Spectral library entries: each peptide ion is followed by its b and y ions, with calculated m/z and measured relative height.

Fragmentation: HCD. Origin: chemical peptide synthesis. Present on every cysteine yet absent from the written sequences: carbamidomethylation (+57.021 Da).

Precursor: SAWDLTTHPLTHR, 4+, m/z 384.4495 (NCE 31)
156.593	1	y2++
159.076	18	b2+
175.119	19	y1+
207.116	1	y3++
254.145	2	y6+++
312.185	21	y5++
380.714	17	y6++
413.226	16	y3+
431.238	6	y7++
454.226	5	b12+++
460.183	3	b4+
481.762	14	y8++
505.241	1	b9++
526.310	12	y4+
538.304	7	y9++
595.817	12	y10++
623.362	100	y5+
760.421	10	y6+
861.469	5	y7+
962.517	3	y8+

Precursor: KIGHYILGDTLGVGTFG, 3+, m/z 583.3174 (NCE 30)
223.108	83	y2+
242.186	1	b2+
299.208	1	b3+
300.169	3	b5++
324.155	5	y3+
356.711	12	b6++
381.177	3	y4+
413.253	10	b7++
436.267	7	b4+
441.763	2	b8++
480.245	2	y5+
499.277	7	b9++
549.801	26	b10++
599.330	9	b5+
606.343	15	b11++
634.854	100	b12++
650.351	1	y7+
684.388	35	b13++
712.414	12	b6+
712.898	25	b14++
763.422	14	b15++
825.498	7	b7+
882.520	3	b8+
997.547	3	b9+
1098.594	4	b10+
1211.678	4	b11+
1268.700	9	b12+
1367.768	1	b13+

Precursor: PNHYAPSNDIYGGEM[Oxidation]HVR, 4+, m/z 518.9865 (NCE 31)
175.119	15	y1+
256.616	5	b4++
274.187	5	y2+
279.644	3	y4++
292.135	12	b5++
322.148	3	y8+++
340.661	4	b6++
349.162	17	b3+
372.677	15	y6++
384.177	9	b7++
401.187	57	y7++
411.246	13	y3+
441.199	9	b8++
482.719	100	y8++
497.561	19	y13+++
498.712	37	b9++
512.225	18	b4+
539.261	12	y9++
558.282	10	y4+
583.262	56	b5+
596.774	9	y10++
653.796	9	y11++
697.312	5	y12++
744.346	10	y6+
745.838	3	y13++
767.347	3	b7+
801.367	41	y7+
964.431	21	y8+
996.417	24	b9+

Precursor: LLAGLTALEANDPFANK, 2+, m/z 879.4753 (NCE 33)
147.113	7	y1+
227.175	34	b2+
261.156	17	y2+
298.213	8	b3+
332.193	15	y3+
355.234	25	b4+
479.261	5	y4+
569.366	5	b6+
576.314	100	y5+
640.403	5	b7+
691.341	10	y6+
753.487	4	b8+
805.384	9	y7+
876.421	20	y8+
1005.464	25	y9+
1118.548	18	y10+
1189.585	16	y11+
1290.632	24	y12+
1531.775	5	y15+

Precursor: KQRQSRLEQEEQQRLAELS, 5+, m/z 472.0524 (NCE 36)
106.050	96	y1+
219.134	8	y2+
257.161	1	b2+
342.865	1	b8+++
385.551	3	b9+++
392.730	3	b6++
428.565	10	b10+++
471.580	8	b11+++
472.762	22	y8++
513.794	11	b8++
541.320	1	b4+
577.823	10	b9++
608.986	35	b14+++
628.353	9	b5+
642.344	18	b10++
646.680	20	b15+++
670.359	56	b16+++
706.866	11	b11++
713.374	100	b17+++
770.895	4	b12++